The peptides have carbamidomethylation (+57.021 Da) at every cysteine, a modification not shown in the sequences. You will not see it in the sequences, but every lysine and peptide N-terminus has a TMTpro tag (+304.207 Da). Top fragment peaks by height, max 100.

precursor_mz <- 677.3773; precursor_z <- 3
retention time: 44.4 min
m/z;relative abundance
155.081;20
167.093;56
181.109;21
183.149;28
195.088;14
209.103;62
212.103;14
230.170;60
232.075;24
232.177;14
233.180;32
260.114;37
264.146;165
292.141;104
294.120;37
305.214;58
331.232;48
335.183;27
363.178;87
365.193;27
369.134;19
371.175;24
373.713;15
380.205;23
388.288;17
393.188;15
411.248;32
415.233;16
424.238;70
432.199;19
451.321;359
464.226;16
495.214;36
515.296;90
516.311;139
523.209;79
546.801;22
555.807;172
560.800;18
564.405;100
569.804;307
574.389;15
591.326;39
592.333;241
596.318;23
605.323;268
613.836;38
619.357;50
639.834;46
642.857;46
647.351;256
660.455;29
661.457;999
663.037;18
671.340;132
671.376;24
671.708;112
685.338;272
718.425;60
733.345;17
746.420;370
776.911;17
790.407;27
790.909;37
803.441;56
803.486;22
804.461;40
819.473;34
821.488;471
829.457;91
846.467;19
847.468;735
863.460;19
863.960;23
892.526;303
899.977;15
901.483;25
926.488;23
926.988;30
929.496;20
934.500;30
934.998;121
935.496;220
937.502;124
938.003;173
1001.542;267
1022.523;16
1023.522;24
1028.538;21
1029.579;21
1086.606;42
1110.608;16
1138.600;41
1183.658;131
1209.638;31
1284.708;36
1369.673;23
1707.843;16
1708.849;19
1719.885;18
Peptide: PNMVTPGHACPIK
Assignment confidence: 99%
Next best: nothing close
Modifications: only the fixed ones
Monoisotopic mass: 2029.1098 Da
Error: +0.1 ppm
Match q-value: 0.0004
Protein match: Fructose-bisphosphate aldolase C (Aldoc, P05063)
Position in protein: 231-243
Taxon: Mus musculus
Residues the ladder does not order: P1-N2
Peaks accounted for:
451.321 → y1
564.405 → y2
661.457 → y3
331.232 → y3++
821.488 → y4
411.248 → y4++
892.526 → y5
1029.579 → y6
515.296 → y6++
1086.606 → y7
1183.658 → y8
592.333 → y8++
1284.708 → y9
642.857 → y9++
516.311 → b2
647.351 → b3
746.420 → b4
847.468 → b5
1001.542 → b7
1138.600 → b8
569.804 → b8++
1209.638 → b9
605.323 → b9++
1369.673 → b10
685.338 → b10++
790.407 → b12++
804.461 → y4-NH3
829.457 → b5-H2O
560.800 → b8-H2O++
596.318 → b9-H2O++
619.357 → a3
718.425 → a4
819.473 → a5
1110.608 → a8
671.376 → precursor-H2O+++
671.708 → precursor-NH3+++
155.081 → internal PG
167.093 → internal GH-CO
181.109 → internal HA-CO
195.088 → internal GH
209.103 → internal HA
232.075 → internal AC
292.141 → internal PGH
363.178 → internal PGHA
369.134 → internal HAC
371.175 → internal CPI
393.188 → internal TPGH
523.209 → internal PGHAC
305.214 → tag ion
790.909 → b12++ isotope

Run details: Sample: Mus musculus. Conditions of this sample: extract: streptavidin-enriched biotinylated proteins; fraction: fraction 9. The enzyme used for digestion was trypsin. Fragmentation used: HCD.